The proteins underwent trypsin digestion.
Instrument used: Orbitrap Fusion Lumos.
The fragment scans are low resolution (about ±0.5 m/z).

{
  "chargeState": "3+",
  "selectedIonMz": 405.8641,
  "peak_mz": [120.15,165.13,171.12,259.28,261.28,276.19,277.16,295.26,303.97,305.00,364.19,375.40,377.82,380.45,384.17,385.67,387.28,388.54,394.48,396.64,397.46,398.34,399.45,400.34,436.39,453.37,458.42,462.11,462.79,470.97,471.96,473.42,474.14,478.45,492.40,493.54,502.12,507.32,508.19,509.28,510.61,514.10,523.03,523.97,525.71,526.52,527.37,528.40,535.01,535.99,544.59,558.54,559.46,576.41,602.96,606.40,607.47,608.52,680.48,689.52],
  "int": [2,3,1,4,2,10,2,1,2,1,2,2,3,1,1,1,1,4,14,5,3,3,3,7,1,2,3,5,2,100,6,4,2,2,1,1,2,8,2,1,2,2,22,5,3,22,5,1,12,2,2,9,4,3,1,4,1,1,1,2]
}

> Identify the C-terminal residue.
Lysine (K)

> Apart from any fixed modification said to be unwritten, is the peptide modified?
Modifications to report: none.

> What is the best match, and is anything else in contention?
FQGENLEHNK (prob. 99%)

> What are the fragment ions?
377.82 y6(2+); 470.97 y8(2+); 535.01 y9(2+); 276.19 b2; 576.41 b5; 478.45 b8(2+); 526.52 b9-H2O(2+) or y9-NH3(2+)

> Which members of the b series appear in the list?
b2, b5 and b8.

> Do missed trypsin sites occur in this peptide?
There are none.

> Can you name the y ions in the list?
y6, y8 and y9.